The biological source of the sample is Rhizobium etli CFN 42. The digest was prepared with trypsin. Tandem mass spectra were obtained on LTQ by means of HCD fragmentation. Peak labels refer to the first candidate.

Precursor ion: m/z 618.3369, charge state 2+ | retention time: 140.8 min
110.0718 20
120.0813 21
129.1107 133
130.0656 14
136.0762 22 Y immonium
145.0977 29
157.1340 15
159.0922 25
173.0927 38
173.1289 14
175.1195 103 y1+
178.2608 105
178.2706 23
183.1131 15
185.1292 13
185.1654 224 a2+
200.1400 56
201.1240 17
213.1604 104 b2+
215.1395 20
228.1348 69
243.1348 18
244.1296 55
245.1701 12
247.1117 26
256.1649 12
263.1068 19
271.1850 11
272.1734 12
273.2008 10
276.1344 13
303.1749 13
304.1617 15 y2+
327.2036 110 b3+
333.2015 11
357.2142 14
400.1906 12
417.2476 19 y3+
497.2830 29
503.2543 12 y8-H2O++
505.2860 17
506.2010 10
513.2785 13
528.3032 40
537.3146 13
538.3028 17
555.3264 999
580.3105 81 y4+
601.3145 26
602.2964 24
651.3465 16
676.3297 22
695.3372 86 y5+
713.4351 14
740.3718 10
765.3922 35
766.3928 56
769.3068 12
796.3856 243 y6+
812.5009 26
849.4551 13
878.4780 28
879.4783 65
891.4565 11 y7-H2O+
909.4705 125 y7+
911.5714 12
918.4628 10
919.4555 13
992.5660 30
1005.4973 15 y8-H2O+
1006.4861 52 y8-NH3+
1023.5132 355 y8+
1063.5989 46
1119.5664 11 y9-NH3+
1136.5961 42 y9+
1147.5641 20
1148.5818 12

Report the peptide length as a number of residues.
It has 10 residues.

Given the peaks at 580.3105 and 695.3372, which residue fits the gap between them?
Here the gap is 115.0267, a match for aspartate (D) with its residue mass of 115.0269.

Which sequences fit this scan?
VLNLTDYLER (almost certain, 99%)
Likely interfering peptide: TAALLNFTLDR, 2+, precursor 617.84. Ions: 173.0927 = b2+ | 244.1296 = b3+ | 357.2142 = b4+ | 651.3465 = y5+ | 765.3922 = y6+ | 878.4780 = y7+